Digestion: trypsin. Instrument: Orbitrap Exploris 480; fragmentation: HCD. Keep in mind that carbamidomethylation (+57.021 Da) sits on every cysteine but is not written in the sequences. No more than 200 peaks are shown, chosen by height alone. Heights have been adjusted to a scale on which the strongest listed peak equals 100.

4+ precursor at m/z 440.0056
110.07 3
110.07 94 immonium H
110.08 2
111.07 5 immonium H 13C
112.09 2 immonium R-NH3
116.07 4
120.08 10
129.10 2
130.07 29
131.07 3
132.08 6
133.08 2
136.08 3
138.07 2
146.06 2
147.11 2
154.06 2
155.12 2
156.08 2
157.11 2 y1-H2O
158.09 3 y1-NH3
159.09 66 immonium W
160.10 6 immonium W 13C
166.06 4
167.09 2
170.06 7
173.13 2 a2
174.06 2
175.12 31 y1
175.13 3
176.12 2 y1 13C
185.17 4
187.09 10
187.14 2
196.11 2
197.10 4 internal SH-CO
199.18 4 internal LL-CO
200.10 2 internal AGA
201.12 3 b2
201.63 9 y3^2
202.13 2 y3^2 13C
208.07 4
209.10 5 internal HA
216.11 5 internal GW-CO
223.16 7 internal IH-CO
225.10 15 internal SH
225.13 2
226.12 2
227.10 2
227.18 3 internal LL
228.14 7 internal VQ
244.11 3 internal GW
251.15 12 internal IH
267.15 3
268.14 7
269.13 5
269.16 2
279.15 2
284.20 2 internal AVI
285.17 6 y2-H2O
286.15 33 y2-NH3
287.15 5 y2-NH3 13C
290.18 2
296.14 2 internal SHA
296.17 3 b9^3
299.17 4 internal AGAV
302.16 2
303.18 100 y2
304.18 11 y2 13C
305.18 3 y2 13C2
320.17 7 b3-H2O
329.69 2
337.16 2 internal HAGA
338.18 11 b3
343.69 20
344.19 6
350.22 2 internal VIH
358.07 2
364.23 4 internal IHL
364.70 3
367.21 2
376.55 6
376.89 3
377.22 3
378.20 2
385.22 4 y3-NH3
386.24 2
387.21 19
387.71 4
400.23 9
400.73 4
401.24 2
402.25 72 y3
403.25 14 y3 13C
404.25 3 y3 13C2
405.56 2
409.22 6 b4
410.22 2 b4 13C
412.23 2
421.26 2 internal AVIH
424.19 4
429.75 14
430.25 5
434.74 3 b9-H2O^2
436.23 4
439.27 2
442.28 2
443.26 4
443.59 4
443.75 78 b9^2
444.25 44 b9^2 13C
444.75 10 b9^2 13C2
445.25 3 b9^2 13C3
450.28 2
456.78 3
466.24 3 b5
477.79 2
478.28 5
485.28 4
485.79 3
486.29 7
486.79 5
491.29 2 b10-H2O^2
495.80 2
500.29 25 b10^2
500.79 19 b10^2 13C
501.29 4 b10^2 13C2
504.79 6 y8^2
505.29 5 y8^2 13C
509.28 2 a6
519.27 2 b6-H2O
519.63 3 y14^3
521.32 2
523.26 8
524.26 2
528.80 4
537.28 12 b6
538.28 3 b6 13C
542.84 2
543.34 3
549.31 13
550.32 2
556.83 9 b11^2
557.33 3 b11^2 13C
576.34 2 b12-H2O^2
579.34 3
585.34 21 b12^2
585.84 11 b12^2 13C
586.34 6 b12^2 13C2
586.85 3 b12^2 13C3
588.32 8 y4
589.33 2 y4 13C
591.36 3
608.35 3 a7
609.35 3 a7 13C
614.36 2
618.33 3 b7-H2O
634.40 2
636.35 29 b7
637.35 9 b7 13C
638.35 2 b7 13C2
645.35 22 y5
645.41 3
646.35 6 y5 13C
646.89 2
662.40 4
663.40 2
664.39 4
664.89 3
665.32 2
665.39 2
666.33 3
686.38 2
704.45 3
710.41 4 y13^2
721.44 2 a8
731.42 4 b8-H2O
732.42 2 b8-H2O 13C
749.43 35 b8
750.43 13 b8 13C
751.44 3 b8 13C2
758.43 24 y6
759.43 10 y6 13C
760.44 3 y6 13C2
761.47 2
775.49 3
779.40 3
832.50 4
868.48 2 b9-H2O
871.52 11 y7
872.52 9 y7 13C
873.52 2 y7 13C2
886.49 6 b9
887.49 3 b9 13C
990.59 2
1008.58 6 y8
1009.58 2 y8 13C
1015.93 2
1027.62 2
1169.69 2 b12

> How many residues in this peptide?
Number of residues: 16.

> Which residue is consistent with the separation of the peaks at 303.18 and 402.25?
The step is 99.07; valine (V) has residue mass 99.07 and matches it.

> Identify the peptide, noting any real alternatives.
- LSHAGAVIHLLGWVQR (prob. 99%)

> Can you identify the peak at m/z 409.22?
The ion at m/z 409.22 is b4, corresponding to the first 4 residues (LSHA), charge 1+.

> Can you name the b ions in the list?
b2, b3, b4, b5, b6, b7, b8, b9, b10, b11 and b12.

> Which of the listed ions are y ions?
y1, y2, y3, y4, y5, y6, y7, y8, y13 and y14.